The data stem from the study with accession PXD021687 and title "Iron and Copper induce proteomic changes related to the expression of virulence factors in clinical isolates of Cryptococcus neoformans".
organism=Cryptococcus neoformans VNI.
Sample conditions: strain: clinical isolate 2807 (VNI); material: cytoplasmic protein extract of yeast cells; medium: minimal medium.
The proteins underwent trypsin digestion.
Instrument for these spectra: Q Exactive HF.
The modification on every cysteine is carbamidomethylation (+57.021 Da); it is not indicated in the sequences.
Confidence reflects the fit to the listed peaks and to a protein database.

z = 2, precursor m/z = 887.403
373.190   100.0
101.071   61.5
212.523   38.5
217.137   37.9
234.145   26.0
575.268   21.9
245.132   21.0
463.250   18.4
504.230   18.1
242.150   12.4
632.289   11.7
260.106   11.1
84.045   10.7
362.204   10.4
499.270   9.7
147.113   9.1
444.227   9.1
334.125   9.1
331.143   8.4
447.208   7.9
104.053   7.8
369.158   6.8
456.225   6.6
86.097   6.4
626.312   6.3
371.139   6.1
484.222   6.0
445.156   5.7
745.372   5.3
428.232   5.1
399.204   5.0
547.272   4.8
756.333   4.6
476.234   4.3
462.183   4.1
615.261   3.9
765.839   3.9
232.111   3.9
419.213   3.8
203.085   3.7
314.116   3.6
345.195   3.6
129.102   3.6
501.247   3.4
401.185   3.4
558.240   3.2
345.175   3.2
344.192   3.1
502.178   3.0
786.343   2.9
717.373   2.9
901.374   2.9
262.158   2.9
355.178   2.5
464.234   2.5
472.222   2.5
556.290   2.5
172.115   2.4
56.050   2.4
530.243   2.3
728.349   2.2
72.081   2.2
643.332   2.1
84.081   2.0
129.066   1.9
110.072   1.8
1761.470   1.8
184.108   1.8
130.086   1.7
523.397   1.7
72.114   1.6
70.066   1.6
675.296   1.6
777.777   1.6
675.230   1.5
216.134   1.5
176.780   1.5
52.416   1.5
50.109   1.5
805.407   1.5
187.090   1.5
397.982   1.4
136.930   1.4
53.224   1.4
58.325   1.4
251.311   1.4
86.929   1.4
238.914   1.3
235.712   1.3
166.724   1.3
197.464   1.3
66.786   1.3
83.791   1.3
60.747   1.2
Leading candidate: MLQMAGIQDCYTQSK
Assignment confidence: secure, 99%
Other contenders: none close
PTMs: only the fixed ones
Calculated mass: 1772.7896 Da
Intensity explained: 71%
Protein match: Small ribosomal subunit protein uS5 (CNAG_06605, J9VW40)
Organism: Cryptococcus neoformans
Measured neutral mass: 1772.791 Da
Annotated peaks: y1 = 147.11; y2 = 234.15; y3 = 362.20; y4 = 463.25; y5 = 626.31; y6 = 786.34; y7 = 901.37; b2 = 245.13; b3 = 373.19; b4 = 504.23; b5 = 575.27; b6 = 632.29; b7 = 745.37; y1-H2O = 129.10; y1-NH3 = 130.09; y2-H2O = 216.13; y3-H2O = 344.19; y3-NH3 = 345.18; y13-H2O++ = 756.33; b3-H2O = 355.18; b5-NH3 = 558.24; b6-NH3 = 615.26; b7-NH3 = 728.35; a2 = 217.14; a3 = 345.20; a4 = 476.23; a5 = 547.27; a7 = 717.37; internal AG = 129.07; internal MA = 203.09; internal QM-CO = 232.11; internal LQ = 242.15; internal QM = 260.11; internal QMA = 331.14; internal LQMA = 444.23; imm(Q-NH3) = 84.05; imm(K-NH3) = 84.08; imm(L/I) = 86.10; imm(Q) = 101.07; imm(M) = 104.05